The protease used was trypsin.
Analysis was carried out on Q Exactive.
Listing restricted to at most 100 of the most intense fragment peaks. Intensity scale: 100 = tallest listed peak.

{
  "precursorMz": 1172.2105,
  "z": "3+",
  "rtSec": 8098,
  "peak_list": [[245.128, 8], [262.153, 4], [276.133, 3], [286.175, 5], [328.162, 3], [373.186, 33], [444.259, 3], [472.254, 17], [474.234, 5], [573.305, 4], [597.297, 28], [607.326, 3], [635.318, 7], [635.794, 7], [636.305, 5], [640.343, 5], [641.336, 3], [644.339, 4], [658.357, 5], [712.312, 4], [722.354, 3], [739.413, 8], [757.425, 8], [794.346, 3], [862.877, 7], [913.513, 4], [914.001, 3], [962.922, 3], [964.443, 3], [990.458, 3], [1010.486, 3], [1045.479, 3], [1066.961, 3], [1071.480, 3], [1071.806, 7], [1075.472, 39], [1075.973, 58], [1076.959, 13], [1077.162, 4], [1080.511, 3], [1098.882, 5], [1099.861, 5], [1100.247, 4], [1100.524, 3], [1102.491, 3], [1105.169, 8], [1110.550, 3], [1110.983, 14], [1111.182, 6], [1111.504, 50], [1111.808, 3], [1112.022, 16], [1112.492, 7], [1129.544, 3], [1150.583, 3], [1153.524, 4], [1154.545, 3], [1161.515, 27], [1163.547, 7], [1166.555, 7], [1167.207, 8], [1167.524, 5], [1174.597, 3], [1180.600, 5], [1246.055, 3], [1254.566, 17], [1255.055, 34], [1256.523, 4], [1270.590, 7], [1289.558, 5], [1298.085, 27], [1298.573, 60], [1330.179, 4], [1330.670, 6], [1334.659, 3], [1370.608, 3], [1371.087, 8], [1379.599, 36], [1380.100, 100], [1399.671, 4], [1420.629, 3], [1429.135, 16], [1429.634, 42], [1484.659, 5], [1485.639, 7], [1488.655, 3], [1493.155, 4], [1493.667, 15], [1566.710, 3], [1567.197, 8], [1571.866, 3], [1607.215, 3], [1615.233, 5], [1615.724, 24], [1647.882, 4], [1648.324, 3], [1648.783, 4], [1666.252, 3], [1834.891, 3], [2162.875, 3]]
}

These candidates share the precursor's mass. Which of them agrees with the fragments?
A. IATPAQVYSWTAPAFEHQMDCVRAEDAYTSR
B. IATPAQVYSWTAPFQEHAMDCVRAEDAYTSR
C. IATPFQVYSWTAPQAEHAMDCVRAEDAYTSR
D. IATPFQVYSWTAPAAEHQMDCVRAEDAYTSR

C: IATPFQVYSWTAPQAEHAMDCVRAEDAYTSR.

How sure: very strong, 99%
Assigned peaks: y2-NH3 (245.128) | y2 (262.153) | b3 (286.175) | PFQ internal (373.186) | PFQV internal (472.254) | TPFQ internal (474.234) | y5 (597.297) | PFQVY internal (635.318) | y11^2 (635.794) | b6-H2O (640.343) | b6-NH3 (641.336) | b6 (658.357) | y6 (712.312) | PFQVYS internal (722.354) | b7-H2O (739.413) | b7 (757.425) | y14^2 (794.346) | y15^2 (862.877) | y17^2 (962.922) | y19-NH3^2 (1066.961) | y19^2 (1075.472) | y19^2 13C (1075.973) | y20-NH3^2 (1102.491) | y20^2 (1110.983) | y21^2 (1161.515) | p-NH3^3 (1166.555) | y22-NH3^2 (1246.055) | y22^2 (1254.566) | y11 (1270.590) | y23-NH3^2 (1289.558) | y23^2 (1298.085) | y24-H2O^2 (1370.608) | y24-NH3^2 (1371.087) | y24^2 (1379.599) | y24^2 13C (1380.100) | y25-NH3^2 (1420.629) | y25^2 (1429.135) | y25^2 13C (1429.634) | y26-NH3^2 (1484.659) | y26^2 (1493.155) | y27^2 (1566.710) | y28^2 (1615.233)